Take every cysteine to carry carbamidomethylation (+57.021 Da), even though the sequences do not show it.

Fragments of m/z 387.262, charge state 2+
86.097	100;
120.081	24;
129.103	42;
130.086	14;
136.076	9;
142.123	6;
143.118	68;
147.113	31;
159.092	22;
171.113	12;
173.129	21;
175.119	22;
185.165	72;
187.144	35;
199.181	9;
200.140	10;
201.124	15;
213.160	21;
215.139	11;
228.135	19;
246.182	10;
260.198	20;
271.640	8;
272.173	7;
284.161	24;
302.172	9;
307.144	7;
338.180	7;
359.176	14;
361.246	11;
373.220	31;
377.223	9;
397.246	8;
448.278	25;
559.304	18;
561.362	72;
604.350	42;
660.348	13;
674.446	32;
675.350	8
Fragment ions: 147.113 y1, 260.198 y2, 361.246 y3, 448.278 y4, 561.362 y5, 674.446 y6, 213.160 b2, 129.103 y1-H2O, 130.086 y1-NH3, 185.165 a2, 173.129 int LS-CO, 187.144 int TL-CO, 201.124 int LS, 215.139 int TL, 284.161 int LST-H2O, 302.172 int LST, 86.097 immonium L/I
Candidates, best first: {"VLLSTLK": "almost certain"}
Modified residues: none | Elemental formula: C36H68N8O10 | Calculated monoisotopic mass: 772.5058 Da | Intensity explained: 59%

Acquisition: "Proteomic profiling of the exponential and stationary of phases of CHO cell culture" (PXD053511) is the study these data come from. Species of origin: Cricetulus griseus. Sample conditions: strain: CHO-K1GS (non-antibody producing); material: cell pellet; medium: CD FortiCHO with 4 mM L-glutamine; treatment: cycloheximide before harvest; dose: 100 µg/ml for 5 min; time: 96 h (exponential phase). Digestion of the proteins employed trypsin. Instrument: Orbitrap Eclipse (fragmentation by HCD).